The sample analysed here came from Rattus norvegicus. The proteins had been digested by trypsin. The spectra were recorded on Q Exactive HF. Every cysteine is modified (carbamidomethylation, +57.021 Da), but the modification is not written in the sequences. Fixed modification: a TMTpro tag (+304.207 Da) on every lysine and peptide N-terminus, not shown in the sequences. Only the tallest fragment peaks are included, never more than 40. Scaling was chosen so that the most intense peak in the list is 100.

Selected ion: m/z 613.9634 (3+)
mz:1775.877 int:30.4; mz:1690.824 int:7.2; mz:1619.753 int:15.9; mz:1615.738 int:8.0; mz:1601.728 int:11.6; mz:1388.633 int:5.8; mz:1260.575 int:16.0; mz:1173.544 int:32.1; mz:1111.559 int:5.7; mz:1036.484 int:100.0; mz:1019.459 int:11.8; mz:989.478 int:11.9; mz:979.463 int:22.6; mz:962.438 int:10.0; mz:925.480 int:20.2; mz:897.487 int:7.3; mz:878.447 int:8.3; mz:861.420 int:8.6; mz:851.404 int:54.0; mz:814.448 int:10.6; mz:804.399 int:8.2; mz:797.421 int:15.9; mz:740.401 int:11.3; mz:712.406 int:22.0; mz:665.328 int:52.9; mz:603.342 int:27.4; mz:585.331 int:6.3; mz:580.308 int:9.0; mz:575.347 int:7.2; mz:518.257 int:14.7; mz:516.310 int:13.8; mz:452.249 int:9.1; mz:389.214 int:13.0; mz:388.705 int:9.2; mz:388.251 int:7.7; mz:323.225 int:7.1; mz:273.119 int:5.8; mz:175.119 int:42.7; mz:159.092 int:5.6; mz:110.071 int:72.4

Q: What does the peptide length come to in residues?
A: Number of residues: 12.

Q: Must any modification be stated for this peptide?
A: Yes, modified as follows: oxidation on M1.

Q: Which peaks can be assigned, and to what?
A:
- y1 +R, 175.119
- y3 +VD, 389.214
- y4 +E, 518.257
- y5 +F, 665.328
- y6 +W, 851.404
- y7 +Q, 979.463
- y8 +G, 1036.484
- y9 +H, 1173.544
- y10 +S, 1260.575
- y11 +Q, 1388.633
- b1 +M(ox), 452.249
- b2 +Q, 580.308
- b4 +SH, 804.399
- b5 +G, 861.420
- b6 +Q, 989.478
- y2-NH3, 273.119
- y7-NH3, 962.438
- y8-NH3, 1019.459
- b2-CH4SO, 516.310
- b3-CH4SO, 603.342
- b4-CH4SO, 740.401
- b5-CH4SO, 797.421
- b6-CH4SO, 925.480
- b7-CH4SO, 1111.559
- immonium H, 110.071
- immonium W, 159.092

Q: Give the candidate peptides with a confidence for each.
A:
1) M(ox)QSHGQWFEVDR, probability 99%